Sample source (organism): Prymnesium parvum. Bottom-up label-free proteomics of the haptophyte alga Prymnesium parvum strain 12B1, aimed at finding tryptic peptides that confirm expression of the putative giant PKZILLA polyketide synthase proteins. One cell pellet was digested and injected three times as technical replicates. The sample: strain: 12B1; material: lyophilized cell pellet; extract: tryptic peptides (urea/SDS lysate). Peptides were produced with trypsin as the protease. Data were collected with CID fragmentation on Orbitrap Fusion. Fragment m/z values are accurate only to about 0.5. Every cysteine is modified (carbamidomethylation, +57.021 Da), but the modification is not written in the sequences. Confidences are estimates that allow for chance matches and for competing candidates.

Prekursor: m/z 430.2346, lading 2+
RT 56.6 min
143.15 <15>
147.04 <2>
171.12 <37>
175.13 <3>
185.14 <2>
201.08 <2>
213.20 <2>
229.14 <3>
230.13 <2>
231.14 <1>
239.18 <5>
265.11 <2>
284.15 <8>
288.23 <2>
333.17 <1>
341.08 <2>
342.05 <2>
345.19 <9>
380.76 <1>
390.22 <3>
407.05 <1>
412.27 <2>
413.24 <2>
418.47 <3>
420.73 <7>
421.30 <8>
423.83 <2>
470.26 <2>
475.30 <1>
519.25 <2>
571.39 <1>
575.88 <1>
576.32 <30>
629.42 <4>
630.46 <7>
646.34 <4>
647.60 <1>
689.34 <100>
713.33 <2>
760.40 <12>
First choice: VALGEGWK, near certain
Modifications: none
Monoisotopic mass: 858.4600 Da
Intensity explained: 78%
Bond coverage: 7 of 7
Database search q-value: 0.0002
Protein match: Calmodulin (AB1Y20_001329, A0AB34KD48)
Protein positions: 1355-1362
Organism: Prymnesium parvum
Residues the ladder does not order: none
Labelled peaks:
143.15 <15> [a2]
147.04 <2> [y1]
171.12 <37> [b2]
175.13 <3> [?]
185.14 <2> [?]
201.08 <2> [?]
213.20 <2> [?]
229.14 <3> [?]
230.13 <2> [?]
231.14 <1> [?]
239.18 <5> [?]
265.11 <2> [?]
284.15 <8> [b3]
288.23 <2> [?]
333.17 <1> [y2]
341.08 <2> [b4]
342.05 <2> [?]
345.19 <9> [y6²⁺]
380.76 <1> [?]
390.22 <3> [y3]
407.05 <1> [?]
412.27 <2> [?]
413.24 <2> [?]
418.47 <3> [?]
420.73 <7> [?]
421.30 <8> [parent-H2O²⁺]
423.83 <2> [?]
470.26 <2> [b5]
475.30 <1> [?]
519.25 <2> [y4]
571.39 <1> [?]
575.88 <1> [?]
576.32 <30> [y5]
629.42 <4> [?]
630.46 <7> [?]
646.34 <4> [?]
647.60 <1> [?]
689.34 <100> [y6]
713.33 <2> [b7]
760.40 <12> [y7]